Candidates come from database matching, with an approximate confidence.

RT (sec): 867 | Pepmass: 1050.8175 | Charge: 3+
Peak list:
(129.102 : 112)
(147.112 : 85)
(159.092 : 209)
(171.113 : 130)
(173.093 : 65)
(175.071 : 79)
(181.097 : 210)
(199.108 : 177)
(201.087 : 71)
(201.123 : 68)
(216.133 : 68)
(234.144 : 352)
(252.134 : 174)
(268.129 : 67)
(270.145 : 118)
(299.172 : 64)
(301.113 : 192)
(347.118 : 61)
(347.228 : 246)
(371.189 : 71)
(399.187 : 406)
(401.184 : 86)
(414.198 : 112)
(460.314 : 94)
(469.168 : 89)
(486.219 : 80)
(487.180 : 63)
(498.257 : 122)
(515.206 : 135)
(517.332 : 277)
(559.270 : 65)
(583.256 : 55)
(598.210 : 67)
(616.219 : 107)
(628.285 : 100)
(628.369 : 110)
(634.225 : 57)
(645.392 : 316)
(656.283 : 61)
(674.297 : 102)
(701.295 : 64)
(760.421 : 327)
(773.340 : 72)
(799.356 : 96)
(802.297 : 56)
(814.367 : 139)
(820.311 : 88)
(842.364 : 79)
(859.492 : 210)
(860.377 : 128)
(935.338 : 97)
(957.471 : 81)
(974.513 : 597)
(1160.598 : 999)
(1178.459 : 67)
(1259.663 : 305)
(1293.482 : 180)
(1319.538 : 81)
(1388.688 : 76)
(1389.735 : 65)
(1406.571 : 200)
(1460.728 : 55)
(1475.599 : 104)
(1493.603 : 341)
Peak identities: 147.112 (y1 +K) | 234.144 (y2 +S) | 347.228 (y3 +I) | 460.314 (y4 +L) | 517.332 (y5 +G) | 645.392 (y6 +Q) | 760.421 (y7 +D) | 859.492 (y8 +V) | 974.513 (y9 +D) | 1160.598 (y10 +W) | 1259.663 (y11 +V) | 175.071 (b2 +SS) | 347.118 (b4 +GD) | 634.225 (b7 +GTE) | 820.311 (b8 +W) | 935.338 (b9 +D) | 1178.459 (b11 +KD) | 1293.482 (b12 +D) | 1406.571 (b13 +L) | 1493.603 (b14 +S) | 129.102 (y1-H2O) | 216.133 (y2-H2O) | 628.369 (y6-NH3) | 487.180 (b6-H2O) | 616.219 (b7-H2O) | 802.297 (b8-H2O) | 1475.599 (b14-H2O) | 171.113 (internal-GL) | 173.093 (internal-TA) | 181.097 (internal-PT-H2O) | 199.108 (internal-PT) | 201.087 (internal-AE) | 201.123 (internal-LS) | 252.134 (internal-PTA-H2O) | 270.145 (internal-PTA) | 299.172 (internal-QGL) | 301.113 (internal-DQG) | 399.187 (internal-PTAE) | 401.184 (internal-VWD) | 414.198 (internal-DQGL) | 498.257 (internal-PTAEV) | 159.092 (imm(W))
Proposed peptides:
- SSGDGTEWDKDDLSPTAEVWDVDQGLISK (confident)
Intensity explained: 81%
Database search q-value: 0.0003

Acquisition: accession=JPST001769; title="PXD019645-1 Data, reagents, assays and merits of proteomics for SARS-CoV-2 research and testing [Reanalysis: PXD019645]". The protease here was trypsin. Run on Orbitrap Fusion Lumos.